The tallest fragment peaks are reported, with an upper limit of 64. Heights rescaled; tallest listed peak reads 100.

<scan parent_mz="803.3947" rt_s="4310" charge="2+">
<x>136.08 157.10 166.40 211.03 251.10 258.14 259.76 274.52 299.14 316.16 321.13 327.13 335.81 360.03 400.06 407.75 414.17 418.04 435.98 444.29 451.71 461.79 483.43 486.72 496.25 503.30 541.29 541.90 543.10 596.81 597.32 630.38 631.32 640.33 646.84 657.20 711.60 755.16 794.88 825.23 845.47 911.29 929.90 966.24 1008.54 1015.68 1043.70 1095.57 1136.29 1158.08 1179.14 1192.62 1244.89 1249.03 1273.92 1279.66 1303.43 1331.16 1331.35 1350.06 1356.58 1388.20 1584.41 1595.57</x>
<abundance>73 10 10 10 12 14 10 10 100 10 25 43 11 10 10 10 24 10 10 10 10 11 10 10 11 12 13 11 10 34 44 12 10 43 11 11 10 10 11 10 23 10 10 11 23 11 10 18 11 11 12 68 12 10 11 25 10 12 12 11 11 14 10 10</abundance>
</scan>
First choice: YYSPSYSQQLLEK, probability 0.99
Mass error: +1.6 ppm; Matched intensity: 53%; Bonds covered: 6 of 12; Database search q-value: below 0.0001; From protein: Sperm-associated antigen 6 (CHLRE_09g394251v5, A0A2K3DEG1); Position in protein: 489-501; Measured neutral mass: 1604.775 Da; Residues whose order the peaks leave open: S7-Q8, Q9-K13
Fragment assignments:
  299.14 a2
  136.08 imm. Y
  1192.62 y10
  597.32 y10^2+ 13C
  327.13 b2
  640.33 y11^2+
  596.81 y10^2+
  1279.66 y11
  414.17 b3
  845.47 y7
  1008.54 y8
  1095.57 y9
  258.14 y2-H2O
  630.38 y5
  251.10 int YS
  794.88 parent-NH3^2+
  631.32 y11-H2O^2+

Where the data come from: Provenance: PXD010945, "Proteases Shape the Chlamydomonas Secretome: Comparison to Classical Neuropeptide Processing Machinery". Source organism: Chlamydomonas reinhardtii. Recorded for this sample: material: soluble secretome of mating gametes; extract: SDS-PAGE gel slice, tryptic digest. The proteins were cleaved with trypsin. Measured on Orbitrap Fusion.